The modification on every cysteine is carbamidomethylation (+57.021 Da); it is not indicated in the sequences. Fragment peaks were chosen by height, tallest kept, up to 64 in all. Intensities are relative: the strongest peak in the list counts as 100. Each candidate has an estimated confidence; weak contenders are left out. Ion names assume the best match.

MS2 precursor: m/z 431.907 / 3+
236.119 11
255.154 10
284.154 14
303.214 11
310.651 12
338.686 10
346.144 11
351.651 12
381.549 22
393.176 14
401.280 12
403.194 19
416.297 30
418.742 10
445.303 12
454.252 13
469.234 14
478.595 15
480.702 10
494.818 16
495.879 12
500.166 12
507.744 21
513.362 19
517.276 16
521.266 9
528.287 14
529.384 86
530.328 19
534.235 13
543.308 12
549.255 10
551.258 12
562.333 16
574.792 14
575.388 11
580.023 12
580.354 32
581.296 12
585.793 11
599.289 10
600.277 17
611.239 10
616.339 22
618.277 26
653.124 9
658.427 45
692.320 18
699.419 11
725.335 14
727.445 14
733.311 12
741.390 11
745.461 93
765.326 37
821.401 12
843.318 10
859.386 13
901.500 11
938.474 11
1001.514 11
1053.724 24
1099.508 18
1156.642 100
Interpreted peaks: 303.214 (y2 +RK) | 416.297 (y3 +L) | 529.384 (y4 +L) | 658.427 (y5 +E) | 745.461 (y6 +S) | 1156.642 (y9 +PWQ) | 549.255 (b4) | 765.326 (b6 +SE) | 727.445 (y6-H2O) | 403.194 (b3-H2O) | 618.277 (b5-H2O)
Likeliest peptide: HPWQSELLRK (high)
Modifications: none | Chemical formula: C59H92N18O15 | Explained intensity: 39% | Cleavages seen: 6 of 9 | Source protein: BTB/POZ domain-containing protein KCTD16 (Kctd16, Q5DTY9) | Residues whose order the peaks leave open: P2-Q4, R9-K10

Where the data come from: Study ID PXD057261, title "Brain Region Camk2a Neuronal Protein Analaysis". Sample origin: Mus musculus. Sample details: extract: BONCAT-labelled protein enrichment (DBCO beads). The proteins were cleaved with trypsin. Data acquired on timsTOF Pro.